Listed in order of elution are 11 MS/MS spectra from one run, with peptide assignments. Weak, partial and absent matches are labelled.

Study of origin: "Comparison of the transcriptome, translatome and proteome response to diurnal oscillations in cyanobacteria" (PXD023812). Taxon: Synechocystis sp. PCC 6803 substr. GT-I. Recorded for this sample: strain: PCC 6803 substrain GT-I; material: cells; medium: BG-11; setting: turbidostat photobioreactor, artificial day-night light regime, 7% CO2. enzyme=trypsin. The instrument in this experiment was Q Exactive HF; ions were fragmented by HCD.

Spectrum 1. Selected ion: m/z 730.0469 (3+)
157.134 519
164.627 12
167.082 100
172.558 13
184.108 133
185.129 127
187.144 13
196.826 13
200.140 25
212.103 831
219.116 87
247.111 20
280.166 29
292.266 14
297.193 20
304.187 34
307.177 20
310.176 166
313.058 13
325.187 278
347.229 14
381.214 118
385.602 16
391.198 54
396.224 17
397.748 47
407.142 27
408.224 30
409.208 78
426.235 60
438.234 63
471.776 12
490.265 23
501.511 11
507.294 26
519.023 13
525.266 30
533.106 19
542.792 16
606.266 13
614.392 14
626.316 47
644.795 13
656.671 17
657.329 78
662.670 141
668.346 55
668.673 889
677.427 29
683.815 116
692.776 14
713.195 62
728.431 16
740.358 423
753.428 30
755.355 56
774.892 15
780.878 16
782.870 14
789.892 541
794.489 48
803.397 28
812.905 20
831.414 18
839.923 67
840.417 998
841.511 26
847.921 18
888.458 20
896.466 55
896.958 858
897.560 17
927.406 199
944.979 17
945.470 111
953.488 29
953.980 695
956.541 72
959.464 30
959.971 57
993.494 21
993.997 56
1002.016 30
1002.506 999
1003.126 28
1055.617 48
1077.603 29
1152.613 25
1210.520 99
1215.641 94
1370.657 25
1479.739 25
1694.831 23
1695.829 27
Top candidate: AIPNLTVIRPADGN[+0.9840]ETSGAYK (0.95)
Modifications: deamidation on N14; Share of listed intensity explained: 80%; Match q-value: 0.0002; Source protein: Transketolase (tktA, P73282); Species: Synechocystis sp.
Annotation: 157.134 a2, 184.108 internal-PN-CO, 185.129 b2, 212.103 internal-PN, 310.176 y2, 325.187 internal-IPN, 381.214 y3, 396.224 b4, 426.235 internal-PNLT, 438.234 y4, 525.266 y5, 626.316 y6, 668.673 y19 3+, 683.815 y13 2+, 740.358 y14 2+, 755.355 y7, 789.892 y15 2+, 831.414 y16-H2O 2+, 840.417 y16 2+, 896.958 y17 2+, 927.406 y9, 944.979 y18-H2O 2+, 945.470 y18-NH3 2+, 953.980 y18 2+, 993.494 y19-H2O 2+, 993.997 y19-NH3 2+, 1002.506 y19 2+, 1210.520 y12

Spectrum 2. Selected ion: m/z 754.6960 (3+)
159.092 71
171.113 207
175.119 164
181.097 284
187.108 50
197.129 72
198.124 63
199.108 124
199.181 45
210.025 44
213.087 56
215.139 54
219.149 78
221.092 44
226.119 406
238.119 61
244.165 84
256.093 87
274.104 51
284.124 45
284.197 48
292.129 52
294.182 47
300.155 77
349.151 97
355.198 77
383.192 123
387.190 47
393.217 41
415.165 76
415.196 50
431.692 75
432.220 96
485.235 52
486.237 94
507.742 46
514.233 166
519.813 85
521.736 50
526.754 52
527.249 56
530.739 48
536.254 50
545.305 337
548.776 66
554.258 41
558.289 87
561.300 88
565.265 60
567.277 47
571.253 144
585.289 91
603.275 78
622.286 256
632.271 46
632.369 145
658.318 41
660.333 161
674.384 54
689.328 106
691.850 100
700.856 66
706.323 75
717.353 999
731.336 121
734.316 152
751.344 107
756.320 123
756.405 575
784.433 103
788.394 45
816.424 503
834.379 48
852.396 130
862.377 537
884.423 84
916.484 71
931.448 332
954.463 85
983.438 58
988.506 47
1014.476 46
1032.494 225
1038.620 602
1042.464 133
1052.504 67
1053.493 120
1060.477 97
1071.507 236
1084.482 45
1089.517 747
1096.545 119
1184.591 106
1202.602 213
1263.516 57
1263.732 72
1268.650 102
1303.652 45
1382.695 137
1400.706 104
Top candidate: MPS[+27.9949]AVGYQPTLGTDVGDLQER (0.75); or [+27.9949]-MPSAVGYQPTLGTDVGDLQER (0.10)
The fragments leave the site open.
Source protein: ATP synthase subunit beta (atpD, P26527); Species: Synechocystis sp.
Annotation (best match): 171.113 internal-AV, 175.119 y1, 181.097 internal-PT-H2O, 197.129 internal-TL-H2O, 198.124 internal-QP-CO, 199.108 internal-PT, 213.087 internal-PS[+27.9949], 215.139 internal-TL, 221.092 internal-GY, 226.119 internal-QP, 256.093 internal-GTD-H2O, 274.104 internal-GTD, 284.124 internal-PS[+27.9949]A, 292.129 internal-YQ, 349.151 internal-GYQ, 383.192 internal-PS[+27.9949]AV, 387.190 internal-LGTD, 415.165 b4, 415.196 y3-NH3, 432.220 y3, 486.237 a5, 507.742 y9-H2O 2+, 514.233 b5, 536.254 y10-H2O 2+, 545.305 y4, 571.253 b6, 585.289 internal-PTLGTD, 603.275 internal-PS[+27.9949]AVGY, 660.333 y5, 691.850 y13-H2O 2+, 700.856 y13 2+, 706.323 a7, 717.353 y6, 734.316 b7, 816.424 y7, 834.379 a8, 862.377 b8, 931.448 y8, 1032.494 y9, 1042.464 b10-H2O, 1060.477 b10, 1071.507 y10-H2O, 1089.517 y10, 1184.591 y11-H2O, 1202.602 y11, 1303.652 y12, 1382.695 y13-H2O, 1400.706 y13

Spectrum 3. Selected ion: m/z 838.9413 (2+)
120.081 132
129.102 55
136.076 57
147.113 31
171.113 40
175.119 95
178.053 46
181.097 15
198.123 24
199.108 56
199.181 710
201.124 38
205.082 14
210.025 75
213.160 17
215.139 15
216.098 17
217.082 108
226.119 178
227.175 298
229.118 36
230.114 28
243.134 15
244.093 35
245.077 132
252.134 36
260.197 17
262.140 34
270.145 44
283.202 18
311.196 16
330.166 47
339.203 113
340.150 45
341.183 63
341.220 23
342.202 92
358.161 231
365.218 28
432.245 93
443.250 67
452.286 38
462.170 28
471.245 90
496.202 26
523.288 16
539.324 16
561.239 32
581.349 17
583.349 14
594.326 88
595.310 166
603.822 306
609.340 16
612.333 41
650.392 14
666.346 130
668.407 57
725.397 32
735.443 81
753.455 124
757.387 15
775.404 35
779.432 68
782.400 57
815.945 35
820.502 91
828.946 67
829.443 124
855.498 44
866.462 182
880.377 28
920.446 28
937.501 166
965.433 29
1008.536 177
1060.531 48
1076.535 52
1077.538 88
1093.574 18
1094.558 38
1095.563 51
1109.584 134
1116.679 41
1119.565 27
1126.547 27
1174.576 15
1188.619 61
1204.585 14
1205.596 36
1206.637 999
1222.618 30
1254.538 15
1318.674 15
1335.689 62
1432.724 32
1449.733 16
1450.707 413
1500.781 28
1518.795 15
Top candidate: IIN[+0.9840]EPTAASLAYGLDK (0.99)
Modifications: deamidation on N3; Share of listed intensity explained: 67%; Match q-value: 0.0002; Source protein: Chaperone protein DnaK2 (dnaK2, P22358); Species: Synechocystis sp.
Annotation: 129.102 y1-H2O, 136.076 imm(Y), 147.113 y1, 171.113 internal-GL, 181.097 internal-PT-H2O, 199.108 internal-PT, 199.181 a2, 201.124 internal-SL, 217.082 internal-N[+0.9840]E-CO, 227.175 b2, 229.118 internal-IN[+0.9840], 230.114 internal-AAS, 245.077 internal-N[+0.9840]E, 252.134 internal-PTA-H2O, 262.140 y2, 270.145 internal-PTA, 340.150 internal-IN[+0.9840]E-H2O, 341.183 internal-PTAA, 342.202 b3, 358.161 internal-IN[+0.9840]E, 432.245 y4, 443.250 a4, 471.245 b4, 595.310 y5, 603.822 y12 2+, 666.346 y6, 779.432 y7, 782.400 y15 2+, 866.462 y8, 937.501 y9, 1008.536 y10, 1109.584 y11, 1188.619 y12-H2O, 1206.637 y12, 1335.689 y13, 1450.707 y14

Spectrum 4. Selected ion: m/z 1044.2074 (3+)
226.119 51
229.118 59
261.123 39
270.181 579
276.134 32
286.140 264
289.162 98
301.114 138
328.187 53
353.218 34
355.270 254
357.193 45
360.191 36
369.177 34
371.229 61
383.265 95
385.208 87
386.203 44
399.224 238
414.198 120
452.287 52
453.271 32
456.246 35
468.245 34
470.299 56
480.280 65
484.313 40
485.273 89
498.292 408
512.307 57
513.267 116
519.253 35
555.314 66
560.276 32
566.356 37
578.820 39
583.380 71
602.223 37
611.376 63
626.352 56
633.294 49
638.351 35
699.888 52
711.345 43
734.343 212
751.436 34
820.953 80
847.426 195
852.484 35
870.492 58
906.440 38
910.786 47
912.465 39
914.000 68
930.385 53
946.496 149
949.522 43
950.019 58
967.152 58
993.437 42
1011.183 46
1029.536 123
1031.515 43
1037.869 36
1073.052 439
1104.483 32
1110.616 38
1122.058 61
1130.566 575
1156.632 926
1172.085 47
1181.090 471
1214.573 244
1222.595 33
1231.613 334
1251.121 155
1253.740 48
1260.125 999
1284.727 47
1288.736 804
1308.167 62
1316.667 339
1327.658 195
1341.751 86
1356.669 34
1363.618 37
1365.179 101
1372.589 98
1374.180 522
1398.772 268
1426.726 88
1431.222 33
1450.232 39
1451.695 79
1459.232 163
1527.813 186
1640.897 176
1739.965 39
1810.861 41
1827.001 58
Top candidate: VIGIDLGTTN[+0.9840]SC[+57.0215]ASVLEGGKPIVITNTEGGR picked at isotope +1 (0.90)
Modifications: deamidation on N10 and carbamidomethylation on C12; Share of listed intensity explained: 74%; Source protein: Chaperone protein dnaK1 (dnaK1, Q55154); Species: Synechocystis sp.
Annotation: 229.118 internal-ID, 270.181 b3, 286.140 internal-GID, 289.162 y3, 355.270 a4, 371.229 internal-ASVL, 383.265 b4, 399.224 internal-IGID, 470.299 a5, 480.280 b5-H2O, 498.292 b5, 519.253 y5, 578.820 y11 2+, 583.380 a6, 611.376 b6, 633.294 y6, 699.888 y14 2+, 734.343 y7, 751.436 b8-H2O, 820.953 y16 2+, 847.426 y8, 852.484 b9-H2O, 870.492 b9, 914.000 y18 2+, 946.496 y9, 949.522 y19 2+, 950.019 y19 2+ isotope, 1029.536 y20 2+, 1037.869 parent-H2O 3+, 1073.052 y21 2+, 1122.058 y22-NH3 2+, 1130.566 y22 2+, 1156.632 y11, 1172.085 y23-H2O 2+, 1181.090 y23 2+, 1214.573 b12-H2O, 1231.613 y24 2+, 1251.121 y25-H2O 2+, 1260.125 y25 2+, 1284.727 y12, 1316.667 y26 2+, 1341.751 y13, 1365.179 y27-H2O 2+, 1374.180 y27 2+, 1398.772 y14, 1450.232 y29-H2O 2+, 1459.232 y29 2+, 1527.813 y15, 1640.897 y16, 1739.965 y17, 1827.001 y18

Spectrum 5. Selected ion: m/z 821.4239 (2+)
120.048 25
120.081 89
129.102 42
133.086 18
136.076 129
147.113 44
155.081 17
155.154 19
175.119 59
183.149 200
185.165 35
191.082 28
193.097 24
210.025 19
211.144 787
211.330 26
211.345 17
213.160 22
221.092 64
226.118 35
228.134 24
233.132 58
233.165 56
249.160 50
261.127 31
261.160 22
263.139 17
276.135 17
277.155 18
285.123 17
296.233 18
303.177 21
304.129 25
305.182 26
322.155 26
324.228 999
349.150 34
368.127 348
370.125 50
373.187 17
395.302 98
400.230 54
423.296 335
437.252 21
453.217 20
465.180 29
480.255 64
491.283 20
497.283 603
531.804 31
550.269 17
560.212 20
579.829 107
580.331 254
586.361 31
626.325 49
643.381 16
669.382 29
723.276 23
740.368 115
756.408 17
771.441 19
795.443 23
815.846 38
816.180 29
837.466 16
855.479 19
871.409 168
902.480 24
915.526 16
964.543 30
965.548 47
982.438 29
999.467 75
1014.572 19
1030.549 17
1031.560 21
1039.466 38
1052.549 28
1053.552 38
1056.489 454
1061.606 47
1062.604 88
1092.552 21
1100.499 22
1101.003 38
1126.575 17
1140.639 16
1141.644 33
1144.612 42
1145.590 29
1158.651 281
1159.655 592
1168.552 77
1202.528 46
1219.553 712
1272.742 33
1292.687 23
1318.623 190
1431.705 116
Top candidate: [+26.0157]-IALVYGQMNEPPGAR (0.90)
Modifications: an acetaldehyde adduct on the N-terminus; Share of listed intensity explained: 63%; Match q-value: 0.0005; Source protein: ATP synthase subunit beta (atpD, P26527); Species: Synechocystis sp.
Annotation: 136.076 imm(Y), 155.081 internal-PG, 175.119 y1, 183.149 a2, 185.165 internal-LV-CO, 193.097 internal-YG-CO, 211.144 b2, 213.160 internal-LV, 221.092 internal-YG, 226.118 internal-PGA, 263.139 internal-VY, 296.233 a3, 303.177 y3, 324.228 b3, 349.150 internal-YGQ, 395.302 a4, 400.230 y4, 423.296 b4, 480.255 y5-NH3, 497.283 y5, 586.361 b5, 626.325 y6, 643.381 b6, 740.368 y7, 771.441 b7, 871.409 y8, 902.480 b8, 982.438 y9-NH3, 999.467 y9, 1039.466 y10-NH3, 1056.489 y10, 1202.528 y11-NH3, 1219.553 y11, 1318.623 y12, 1431.705 y13

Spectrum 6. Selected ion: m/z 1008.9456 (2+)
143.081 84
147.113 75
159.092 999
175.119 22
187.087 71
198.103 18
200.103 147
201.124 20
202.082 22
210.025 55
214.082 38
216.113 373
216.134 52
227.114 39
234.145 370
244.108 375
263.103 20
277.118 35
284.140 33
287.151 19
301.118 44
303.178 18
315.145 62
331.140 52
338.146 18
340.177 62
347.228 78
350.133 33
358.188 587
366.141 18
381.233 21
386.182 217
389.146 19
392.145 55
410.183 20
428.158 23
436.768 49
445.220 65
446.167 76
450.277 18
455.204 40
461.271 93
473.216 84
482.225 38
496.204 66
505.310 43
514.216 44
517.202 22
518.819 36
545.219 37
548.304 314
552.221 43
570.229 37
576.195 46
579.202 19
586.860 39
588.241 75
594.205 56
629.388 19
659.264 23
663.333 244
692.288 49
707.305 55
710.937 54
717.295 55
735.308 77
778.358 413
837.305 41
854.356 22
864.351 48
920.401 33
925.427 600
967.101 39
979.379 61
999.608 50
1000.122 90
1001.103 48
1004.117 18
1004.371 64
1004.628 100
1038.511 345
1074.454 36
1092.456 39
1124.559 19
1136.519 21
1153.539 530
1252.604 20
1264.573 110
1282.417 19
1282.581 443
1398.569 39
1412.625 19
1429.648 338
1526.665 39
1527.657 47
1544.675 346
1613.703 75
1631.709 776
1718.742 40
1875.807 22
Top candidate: AAGWSDFEDLFDDSNISK (0.99)
Modifications: none; Share of listed intensity explained: 82%; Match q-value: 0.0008; Source protein: Sll0051 protein (sll0051, Q55162); Species: Synechocystis sp.
Annotation: 143.081 b2, 147.113 y1, 159.092 imm(W), 200.103 b3, 201.124 internal-IS, 202.082 internal-SN, 216.113 internal-GW-CO, 216.134 y2-H2O, 234.145 y2, 244.108 internal-GW, 263.103 internal-DF, 277.118 internal-FE, 315.145 internal-AGW, 331.140 internal-GWS, 347.228 y3, 350.133 internal-SDF, 358.188 a4, 386.182 b4, 389.146 internal-WSD, 392.145 internal-DFE, 445.220 a5, 446.167 internal-GWSD, 455.204 b5-H2O, 461.271 y4, 473.216 b5, 548.304 y5, 570.229 b6-H2O, 588.241 b6, 663.333 y6, 717.295 b7-H2O, 735.308 b7, 778.358 y7, 864.351 b8, 925.427 y8, 979.379 b9, 1038.511 y9, 1074.454 b10-H2O, 1092.456 b10, 1136.519 y10-NH3, 1153.539 y10, 1264.573 y11-H2O, 1282.581 y11, 1412.625 y12-NH3, 1429.648 y12, 1526.665 y13-H2O, 1527.657 y13-NH3, 1544.675 y13, 1613.703 y14-H2O, 1631.709 y14

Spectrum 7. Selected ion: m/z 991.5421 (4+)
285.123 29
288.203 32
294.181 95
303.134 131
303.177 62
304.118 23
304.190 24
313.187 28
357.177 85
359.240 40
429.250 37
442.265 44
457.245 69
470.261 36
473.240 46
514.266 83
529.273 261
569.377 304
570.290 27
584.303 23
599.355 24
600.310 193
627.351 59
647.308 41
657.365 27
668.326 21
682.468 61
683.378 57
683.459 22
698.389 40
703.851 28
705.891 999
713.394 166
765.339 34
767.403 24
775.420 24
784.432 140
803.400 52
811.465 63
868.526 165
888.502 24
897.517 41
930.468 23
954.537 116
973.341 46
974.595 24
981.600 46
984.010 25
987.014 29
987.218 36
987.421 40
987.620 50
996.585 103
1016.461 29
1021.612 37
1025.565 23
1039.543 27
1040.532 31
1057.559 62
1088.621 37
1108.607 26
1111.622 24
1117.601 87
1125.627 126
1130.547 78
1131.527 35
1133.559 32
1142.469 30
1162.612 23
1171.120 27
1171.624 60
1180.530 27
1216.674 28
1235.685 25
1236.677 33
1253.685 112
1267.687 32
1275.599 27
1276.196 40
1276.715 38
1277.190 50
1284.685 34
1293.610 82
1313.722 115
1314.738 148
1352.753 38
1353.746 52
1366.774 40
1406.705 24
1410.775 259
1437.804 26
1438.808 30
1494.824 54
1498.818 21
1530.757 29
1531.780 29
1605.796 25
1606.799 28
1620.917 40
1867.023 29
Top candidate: LENINTGTTLSTADVKPLPFVEPLPPVYGLAIAPEQR picked at isotope +2 (0.90)
Modifications: none; Share of listed intensity explained: 55%; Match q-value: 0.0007; Source protein: Elongation factor G-like protein (sll0830, Q55421); Species: Synechocystis sp.
Annotation: 294.181 internal-PPV, 303.177 y2, 357.177 b3, 442.265 a4, 457.245 internal-PPVY, 470.261 b4, 473.240 internal-PFVE, 514.266 internal-PPVYG, 529.273 y4, 570.290 internal-PFVEP, 584.303 b5, 600.310 y5, 627.351 internal-PPVYGL, 657.365 y12 2+, 668.326 b6-NH3, 683.378 internal-PLPFVE, 705.891 y13 2+, 713.394 y6, 767.403 y7-NH3, 784.432 y7, 897.517 y8, 954.537 y9, 1039.543 b10-H2O, 1040.532 b10-NH3, 1057.559 b10, 1117.601 y10, 1162.612 b22-NH3 2+, 1171.120 b22 2+, 1171.624 b22 2+ isotope, 1216.674 y11, 1276.196 b24 2+, 1313.722 y12, 1314.738 y24-NH3 2+, 1410.775 y13, 1530.757 b15, 1620.917 y15

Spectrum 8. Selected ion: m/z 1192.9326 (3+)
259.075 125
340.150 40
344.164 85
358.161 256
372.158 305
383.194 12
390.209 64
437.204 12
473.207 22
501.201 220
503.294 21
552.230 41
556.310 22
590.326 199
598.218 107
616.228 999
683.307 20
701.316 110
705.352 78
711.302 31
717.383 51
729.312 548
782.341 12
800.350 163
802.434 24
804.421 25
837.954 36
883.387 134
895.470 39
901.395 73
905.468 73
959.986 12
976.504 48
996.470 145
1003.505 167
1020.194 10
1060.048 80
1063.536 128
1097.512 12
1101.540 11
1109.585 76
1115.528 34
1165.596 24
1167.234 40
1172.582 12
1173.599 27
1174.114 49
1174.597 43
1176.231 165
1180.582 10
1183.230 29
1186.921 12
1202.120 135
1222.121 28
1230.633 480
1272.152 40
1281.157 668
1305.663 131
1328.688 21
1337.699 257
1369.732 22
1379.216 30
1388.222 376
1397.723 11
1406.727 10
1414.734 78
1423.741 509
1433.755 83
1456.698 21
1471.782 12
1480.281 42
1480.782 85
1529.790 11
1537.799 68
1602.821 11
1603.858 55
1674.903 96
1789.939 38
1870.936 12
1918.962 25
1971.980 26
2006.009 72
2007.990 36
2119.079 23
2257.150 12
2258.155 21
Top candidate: Q[+0.9840]MLEDIATLTGGQVISEDAGLKLESATVDSLGSAR (0.75); or QMLEDIATLTGGQVISEDAGLKLESATVDSLGSAR picked at isotope +1 (0.10)
Either deamidation, or the instrument picked a heavier isotope.
Source protein: Chaperonin GroEL 1 (groEL1, Q05972); Species: Synechocystis sp.
Annotation (best match): 340.150 internal-LED-H2O, 358.161 internal-LED, 390.209 y4, 503.294 y5, 590.326 y6, 705.352 y7, 717.383 y14 2+, 802.434 y16 2+, 804.421 y8, 837.954 y17 2+, 895.470 y18 2+, 905.468 y9, 959.986 y19 2+, 976.504 y10, 1003.505 y20 2+, 1060.048 y21 2+, 1063.536 y11, 1109.585 y22 2+, 1202.120 y24 2+, 1222.121 y25-NH3 2+, 1230.633 y25 2+, 1272.152 y26-H2O 2+, 1281.157 y26 2+, 1305.663 y13, 1328.688 y27-H2O 2+, 1337.699 y27 2+, 1379.216 y28-H2O 2+, 1388.222 y28 2+, 1414.734 y29-H2O 2+, 1423.741 y29 2+, 1433.755 y14, 1471.782 y30-NH3 2+, 1480.281 y30 2+, 1480.782 y30 2+ isotope, 1537.799 y31 2+, 1603.858 y16, 1674.903 y17, 1789.939 y18, 1918.962 y19, 2006.009 y20, 2119.079 y21

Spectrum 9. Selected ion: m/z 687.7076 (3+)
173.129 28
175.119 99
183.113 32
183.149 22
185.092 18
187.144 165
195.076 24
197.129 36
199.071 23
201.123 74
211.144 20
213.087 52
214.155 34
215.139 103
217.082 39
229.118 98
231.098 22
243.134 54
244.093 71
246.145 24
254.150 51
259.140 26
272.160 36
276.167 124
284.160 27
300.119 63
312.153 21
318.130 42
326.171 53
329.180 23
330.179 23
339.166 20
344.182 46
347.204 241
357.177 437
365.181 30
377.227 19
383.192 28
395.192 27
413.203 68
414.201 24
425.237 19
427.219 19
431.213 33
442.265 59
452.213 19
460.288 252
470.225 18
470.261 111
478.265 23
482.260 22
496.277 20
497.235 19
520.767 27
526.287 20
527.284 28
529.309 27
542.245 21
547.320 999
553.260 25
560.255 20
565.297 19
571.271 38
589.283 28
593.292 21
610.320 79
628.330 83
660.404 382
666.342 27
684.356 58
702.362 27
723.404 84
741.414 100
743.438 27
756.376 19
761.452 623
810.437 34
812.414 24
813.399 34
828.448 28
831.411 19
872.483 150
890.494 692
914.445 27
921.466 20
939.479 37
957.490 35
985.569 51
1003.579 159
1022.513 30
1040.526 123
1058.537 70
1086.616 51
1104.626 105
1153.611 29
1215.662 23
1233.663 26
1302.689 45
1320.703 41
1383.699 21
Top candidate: LN[+0.9840]QIGTLSETLETISLATR (0.98)
Modifications: deamidation on N2; Share of listed intensity explained: 86%; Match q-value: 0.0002; Source protein: Enolase (eno, P77972); Species: Synechocystis sp.
Annotation: 175.119 y1, 187.144 internal-TL-CO, 197.129 internal-TL-H2O, 199.071 internal-SE-H2O, 201.123 a2, 213.087 internal-ET-H2O, 215.139 internal-TL, 217.082 internal-SE, 229.118 b2, 231.098 internal-ET, 243.134 internal-LE, 244.093 internal-N[+0.9840]Q, 254.150 internal-IGT-H2O, 259.140 y2-NH3, 272.160 internal-IGT, 276.167 y2, 300.119 internal-SET-H2O, 318.130 internal-SET, 326.171 internal-ETL-H2O, 329.180 a3, 330.179 y3-NH3, 339.166 b3-H2O, 344.182 internal-ETL, 347.204 y3, 357.177 b3, 414.201 internal-N[+0.9840]QIG, 431.213 internal-TLSE, 442.265 a4, 460.288 y4, 470.261 b4, 527.284 b5, 529.309 y5-H2O, 547.320 y5, 610.320 b6-H2O, 628.330 b6, 660.404 y6, 723.404 b7-H2O, 741.414 b7, 743.438 y7-H2O, 761.452 y7, 810.437 b8-H2O, 828.448 b8, 872.483 y8-H2O, 890.494 y8, 939.479 b9-H2O, 957.490 b9, 985.569 y9-H2O, 1003.579 y9, 1040.526 b10-H2O, 1058.537 b10, 1086.616 y10-H2O, 1104.626 y10, 1153.611 b11-H2O, 1215.662 y11-H2O, 1233.663 y11, 1302.689 y12-H2O, 1320.703 y12, 1383.699 b13-H2O

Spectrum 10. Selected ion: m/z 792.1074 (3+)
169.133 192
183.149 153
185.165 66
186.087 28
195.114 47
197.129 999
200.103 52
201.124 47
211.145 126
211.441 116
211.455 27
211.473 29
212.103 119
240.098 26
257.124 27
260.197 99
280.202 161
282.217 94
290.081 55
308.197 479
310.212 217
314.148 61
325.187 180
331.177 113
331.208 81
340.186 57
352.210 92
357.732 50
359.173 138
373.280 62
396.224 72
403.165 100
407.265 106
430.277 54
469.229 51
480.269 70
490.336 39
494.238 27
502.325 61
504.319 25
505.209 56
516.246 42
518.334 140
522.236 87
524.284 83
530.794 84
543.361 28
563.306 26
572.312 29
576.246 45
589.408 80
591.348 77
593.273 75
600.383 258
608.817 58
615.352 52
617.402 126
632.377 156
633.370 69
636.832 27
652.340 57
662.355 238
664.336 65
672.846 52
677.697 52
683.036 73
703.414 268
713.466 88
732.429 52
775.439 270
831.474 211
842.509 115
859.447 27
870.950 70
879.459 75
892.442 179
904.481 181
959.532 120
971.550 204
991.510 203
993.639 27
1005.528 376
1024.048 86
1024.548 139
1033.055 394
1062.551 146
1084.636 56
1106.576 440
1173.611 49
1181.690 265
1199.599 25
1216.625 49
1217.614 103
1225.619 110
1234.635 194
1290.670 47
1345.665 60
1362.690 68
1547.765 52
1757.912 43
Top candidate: [+26.0157]-LGIPPLPLNAQQTTELC[+57.0215]ELLK (0.85)
Modifications: an acetaldehyde adduct on the N-terminus and carbamidomethylation on C17; Share of listed intensity explained: 60%; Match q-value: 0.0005; Source protein: Aconitate hydratase B (acnB, P74582); Species: Synechocystis sp.
Annotation: 169.133 a2, 183.149 internal-IP-CO, 186.087 internal-NA, 195.114 internal-PP, 197.129 b2, 200.103 internal-AQ, 211.145 internal-IP, 257.124 internal-QQ, 260.197 y2, 282.217 a3, 290.081 internal-C[+57.0215]E, 308.197 internal-IPP, 310.212 b3, 314.148 internal-NAQ, 325.187 internal-PLN, 373.280 y3, 396.224 internal-PLNA, 403.165 internal-ELC[+57.0215], 407.265 b4, 502.325 y4, 504.319 b5, 516.246 internal-LC[+57.0215]EL, 518.334 internal-PPLPL, 524.284 internal-PLNAQ, 589.408 a6, 608.817 y10-H2O 2+, 617.402 b6, 632.377 internal-PPLPLN, 652.340 internal-PLNAQQ, 662.355 y5, 672.846 y11-H2O 2+, 775.439 y6, 870.950 y15-NH3 2+, 879.459 y15 2+, 904.481 y7, 1005.528 y8, 1024.048 y18-H2O 2+, 1024.548 y18-NH3 2+, 1033.055 y18 2+, 1106.576 y9, 1216.625 y10-H2O, 1217.614 y10-NH3, 1234.635 y10, 1345.665 y11-NH3, 1362.690 y11, 1547.765 y13, 1757.912 y15

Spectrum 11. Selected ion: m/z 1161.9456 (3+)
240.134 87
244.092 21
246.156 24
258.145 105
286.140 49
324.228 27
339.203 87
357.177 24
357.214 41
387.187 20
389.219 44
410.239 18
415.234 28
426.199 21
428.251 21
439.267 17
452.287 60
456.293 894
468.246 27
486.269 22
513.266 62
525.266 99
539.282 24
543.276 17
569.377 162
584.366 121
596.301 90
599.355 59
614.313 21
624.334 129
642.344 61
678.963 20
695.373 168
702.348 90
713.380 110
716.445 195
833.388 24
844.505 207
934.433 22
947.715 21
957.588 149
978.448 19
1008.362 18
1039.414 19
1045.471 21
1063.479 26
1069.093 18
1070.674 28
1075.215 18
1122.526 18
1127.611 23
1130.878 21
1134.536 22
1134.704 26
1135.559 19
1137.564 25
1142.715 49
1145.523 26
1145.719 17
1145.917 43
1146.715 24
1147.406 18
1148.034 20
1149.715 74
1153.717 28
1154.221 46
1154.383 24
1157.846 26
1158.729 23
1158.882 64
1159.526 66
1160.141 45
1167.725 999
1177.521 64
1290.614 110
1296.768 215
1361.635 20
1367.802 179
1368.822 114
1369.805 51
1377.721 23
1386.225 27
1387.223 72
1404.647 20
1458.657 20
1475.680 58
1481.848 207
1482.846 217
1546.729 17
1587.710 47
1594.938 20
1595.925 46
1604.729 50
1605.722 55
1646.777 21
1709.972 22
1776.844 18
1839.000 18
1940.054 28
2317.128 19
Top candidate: GVTVN[+0.9840]AVAPGFIATDMTENLNAEPILQFIPLAR (0.90); or GVTVAN[+0.9840]VAPGFIATDMTENLNAEPILQFIPLAR (0.05)
Two adjacent residues could be the other way round.
Modifications: deamidation on N5; Share of listed intensity explained: 69%; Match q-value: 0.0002; Source protein: 3-oxoacyl-[acyl-carrier-protein] reductase (fabG, P73574); Species: Synechocystis sp.
Annotation (best match): 240.134 b3-H2O, 244.092 internal-EN, 246.156 y2, 258.145 b3, 286.140 internal-VN[+0.9840]A, 324.228 internal-PIL, 339.203 b4-H2O, 357.177 internal-ENL, 357.214 b4, 387.187 internal-TVN[+0.9840]A, 389.219 internal-LQF, 415.234 internal-PGFI, 439.267 y4-NH3, 452.287 internal-PILQ, 456.293 y4, 486.269 internal-QFIP, 525.266 b6-H2O, 543.276 b6, 569.377 y5, 584.366 y10 2+, 599.355 internal-PILQF, 624.334 b7-H2O, 642.344 b7, 695.373 b8-H2O, 713.380 b8, 716.445 y6, 844.505 y7, 957.588 y8, 1070.674 y9, 1127.611 b12, 1167.725 y10, 1296.768 y11, 1367.802 y12, 1377.721 y25-NH3 2+, 1386.225 y25 2+, 1481.848 y13, 1482.846 y13 isotope, 1594.938 y14